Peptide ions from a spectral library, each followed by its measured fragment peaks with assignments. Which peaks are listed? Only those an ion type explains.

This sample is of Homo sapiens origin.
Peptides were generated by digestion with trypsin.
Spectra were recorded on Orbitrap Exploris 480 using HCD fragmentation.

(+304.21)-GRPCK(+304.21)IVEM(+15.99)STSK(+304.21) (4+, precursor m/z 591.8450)
112.087 | 0.23 immonium R-NH3
259.671 | 0.15 b2++
305.214 | 1.00 intact tag
362.234 | 0.11 b1
451.320 | 0.89 y1
497.970 | 0.17 b8+++
501.307 | 0.14 b2-NH3
538.352 | 0.84 y2
567.340 | 0.35 b5-NH3++
575.841 | 0.14 p-CH4SO++++
576.095 | 0.24 p-CH4SO++++ iso1
623.877 | 0.15 b6-NH3++
639.399 | 0.41 y3
726.431 | 0.29 y4
746.452 | 0.26 b8++
809.470 | 0.31 y5-CH4SO
993.557 | 0.30 y12-NH3++
Est. probability: 99%